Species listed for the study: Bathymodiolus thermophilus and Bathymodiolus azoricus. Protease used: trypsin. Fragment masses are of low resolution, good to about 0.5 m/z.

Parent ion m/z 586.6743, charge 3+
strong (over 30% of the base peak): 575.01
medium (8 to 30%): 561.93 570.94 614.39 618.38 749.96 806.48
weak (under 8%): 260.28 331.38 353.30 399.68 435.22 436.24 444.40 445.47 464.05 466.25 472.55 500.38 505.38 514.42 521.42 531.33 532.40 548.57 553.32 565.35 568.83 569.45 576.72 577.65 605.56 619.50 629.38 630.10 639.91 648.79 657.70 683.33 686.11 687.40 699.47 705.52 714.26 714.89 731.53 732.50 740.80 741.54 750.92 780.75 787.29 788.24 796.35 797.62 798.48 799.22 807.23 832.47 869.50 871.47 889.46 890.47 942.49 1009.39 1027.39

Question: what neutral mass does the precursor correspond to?
1757.001 Da, where the mass equals 3 times (m/z − 1.00728).

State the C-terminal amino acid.
Lysine, symbol K.

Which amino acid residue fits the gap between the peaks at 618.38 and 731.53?
Gap: 113.15 | Match: leucine or isoleucine (L/I) | Residue mass: 113.08

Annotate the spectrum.
260.28: y2+; 331.38: y3+; 444.40: y4+; 531.33: y5+; 618.38: y6+; 731.53: y7+; 889.46: y9+; 435.22: b8++; 570.94: b11++; 614.39: b12++; 871.47: y9-H2O+; 553.32: b5-NH3+; 561.93: b11-H2O++; 705.52: b14-H2O++; 749.96: b15++ or y15-H2O++; 806.48: b16++ or y16-H2O++; 445.47: y4+ iso1; 532.40: y5+ iso1; 619.50: y6+ iso1; 732.50: y7+ iso1; 890.47: y9+ iso1

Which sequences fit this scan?
QLQLSEVAGTLSSIALK
Certainty: 99%

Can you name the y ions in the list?
y2, y3, y4, y5, y6, y7 and y9.

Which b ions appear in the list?
b8, b11 and b12.

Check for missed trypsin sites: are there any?
No, none.

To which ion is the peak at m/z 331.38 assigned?
The peak at m/z 331.38 is the ion y3+, which here means the last 3 residues (ALK), charge 1+.